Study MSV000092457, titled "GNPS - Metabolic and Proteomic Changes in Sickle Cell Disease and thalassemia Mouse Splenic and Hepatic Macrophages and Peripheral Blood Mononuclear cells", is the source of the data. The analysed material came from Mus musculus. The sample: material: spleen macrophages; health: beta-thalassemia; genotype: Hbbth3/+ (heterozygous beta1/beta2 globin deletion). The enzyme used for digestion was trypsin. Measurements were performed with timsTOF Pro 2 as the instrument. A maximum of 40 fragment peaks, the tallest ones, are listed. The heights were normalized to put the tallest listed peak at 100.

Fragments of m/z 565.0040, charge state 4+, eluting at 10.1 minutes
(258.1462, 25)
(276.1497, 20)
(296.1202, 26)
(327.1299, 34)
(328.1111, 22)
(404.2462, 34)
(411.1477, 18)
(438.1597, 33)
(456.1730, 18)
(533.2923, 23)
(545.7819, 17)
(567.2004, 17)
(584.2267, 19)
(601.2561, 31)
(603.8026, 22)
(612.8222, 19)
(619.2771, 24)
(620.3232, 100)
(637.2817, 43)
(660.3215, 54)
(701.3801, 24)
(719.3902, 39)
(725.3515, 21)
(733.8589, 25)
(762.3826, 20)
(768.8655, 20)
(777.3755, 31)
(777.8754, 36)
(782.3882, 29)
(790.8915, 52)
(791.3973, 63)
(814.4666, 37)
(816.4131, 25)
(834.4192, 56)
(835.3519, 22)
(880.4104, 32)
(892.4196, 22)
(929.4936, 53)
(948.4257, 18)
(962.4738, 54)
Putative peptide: EDTQETSFNDKQDVSEKEK
Chance of being right: 0.99
Also possible: -
Matched intensity: 50%
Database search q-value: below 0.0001
Source protein: Neutrophilic granule protein (Ngp, O08692)
Species: Mus musculus
Order not fixed by the main ion series: E1-Q4, E5-T6, N9-D10, K17-K19
What each peak is: y3 at 404.2462, y4 at 533.2923, y5 at 620.3232, y6 at 719.3902, y7 at 834.4192, y8 at 962.4738, y9++ at 545.7819, y11++ at 660.3215, y12++ at 733.8589, y13++ at 777.3755, y15++ at 892.4196, y2-H2O at 258.1462, y6-H2O at 701.3801, y7-H2O at 816.4131, y12-NH3++ at 725.3515, y13-NH3++ at 768.8655, b3-H2O at 328.1111, b4-H2O at 456.1730, y13++ isotope at 777.8754